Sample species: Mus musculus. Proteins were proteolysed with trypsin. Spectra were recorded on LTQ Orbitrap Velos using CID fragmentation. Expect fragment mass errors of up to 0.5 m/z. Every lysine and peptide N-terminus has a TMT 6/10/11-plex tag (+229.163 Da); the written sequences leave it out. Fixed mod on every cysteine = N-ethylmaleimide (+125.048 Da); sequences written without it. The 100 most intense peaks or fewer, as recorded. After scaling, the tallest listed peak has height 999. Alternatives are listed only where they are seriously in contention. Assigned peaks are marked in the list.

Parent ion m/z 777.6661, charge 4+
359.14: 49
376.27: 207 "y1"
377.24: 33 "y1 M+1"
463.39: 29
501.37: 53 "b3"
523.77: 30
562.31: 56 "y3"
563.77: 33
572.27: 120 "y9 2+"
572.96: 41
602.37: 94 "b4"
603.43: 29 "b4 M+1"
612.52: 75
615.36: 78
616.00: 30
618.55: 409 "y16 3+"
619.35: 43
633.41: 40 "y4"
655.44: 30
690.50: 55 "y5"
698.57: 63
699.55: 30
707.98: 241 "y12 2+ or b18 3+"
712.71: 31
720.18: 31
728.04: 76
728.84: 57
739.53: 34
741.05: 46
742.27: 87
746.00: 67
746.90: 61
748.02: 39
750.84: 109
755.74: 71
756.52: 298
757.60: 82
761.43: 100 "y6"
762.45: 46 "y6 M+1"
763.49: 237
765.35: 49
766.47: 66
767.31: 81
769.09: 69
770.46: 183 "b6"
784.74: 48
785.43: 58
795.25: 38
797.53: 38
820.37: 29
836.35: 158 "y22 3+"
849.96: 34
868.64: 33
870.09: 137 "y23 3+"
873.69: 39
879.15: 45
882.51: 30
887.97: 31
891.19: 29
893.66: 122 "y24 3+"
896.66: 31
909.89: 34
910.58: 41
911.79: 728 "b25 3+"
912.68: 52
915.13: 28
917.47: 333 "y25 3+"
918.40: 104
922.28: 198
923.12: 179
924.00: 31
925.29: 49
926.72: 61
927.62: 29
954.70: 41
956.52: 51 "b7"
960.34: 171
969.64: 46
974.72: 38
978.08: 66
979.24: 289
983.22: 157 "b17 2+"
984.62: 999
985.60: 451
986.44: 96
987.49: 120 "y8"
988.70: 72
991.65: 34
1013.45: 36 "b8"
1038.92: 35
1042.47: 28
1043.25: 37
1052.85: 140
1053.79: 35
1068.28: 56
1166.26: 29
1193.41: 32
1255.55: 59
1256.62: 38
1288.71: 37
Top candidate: EAATPAWGLEQRPGAAERPEAGAADK (prob. 0.99)
PTMs: only the fixed ones
Molecular formula: C129[13C]8H217N37[15N]2O43
Calculated monoisotopic mass: 3106.6202 Da
Precursor error: +4.9 ppm
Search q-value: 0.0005
Order not shown by the fragments: P5-A6, L9-E10, Q11-E17, P19-E20, A24-D25